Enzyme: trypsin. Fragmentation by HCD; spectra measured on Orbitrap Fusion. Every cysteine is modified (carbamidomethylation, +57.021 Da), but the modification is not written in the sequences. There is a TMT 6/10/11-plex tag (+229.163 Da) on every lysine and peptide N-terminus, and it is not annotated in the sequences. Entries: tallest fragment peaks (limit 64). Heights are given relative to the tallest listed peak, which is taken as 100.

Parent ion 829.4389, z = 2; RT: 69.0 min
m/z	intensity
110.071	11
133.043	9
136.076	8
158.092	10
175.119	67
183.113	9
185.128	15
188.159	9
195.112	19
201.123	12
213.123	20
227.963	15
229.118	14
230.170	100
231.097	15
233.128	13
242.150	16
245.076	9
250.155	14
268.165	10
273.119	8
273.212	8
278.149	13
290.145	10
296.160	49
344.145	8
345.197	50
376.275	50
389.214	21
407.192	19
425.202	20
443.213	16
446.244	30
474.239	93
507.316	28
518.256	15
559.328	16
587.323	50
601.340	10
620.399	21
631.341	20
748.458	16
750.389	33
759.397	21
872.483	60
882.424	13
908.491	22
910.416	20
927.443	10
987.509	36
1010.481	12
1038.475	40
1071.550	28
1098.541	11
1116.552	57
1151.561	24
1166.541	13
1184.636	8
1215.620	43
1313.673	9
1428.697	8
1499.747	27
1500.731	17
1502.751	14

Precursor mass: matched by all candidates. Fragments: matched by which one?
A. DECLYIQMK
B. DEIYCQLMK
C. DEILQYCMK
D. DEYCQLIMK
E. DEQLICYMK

B, namely DEIYCQLMK. Series b and y, matched ions: 9 for A, 15 for B, 9 for C, 9 for D and 7 for E.

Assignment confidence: 95%
Annotated peaks:
immonium C(cam)	133.043
immonium Y	136.076
intact tag	230.170
b1	345.197
y1	376.275
a2	446.244
b2	474.239
y2	507.316
a3	559.328
b3	587.323
y3	620.399
y4	748.458
b4	750.389
a5	882.424
y5	908.491
b5	910.416
a6	1010.481
b6	1038.475
y6	1071.550
b7	1151.561
y7	1184.636
y8	1313.673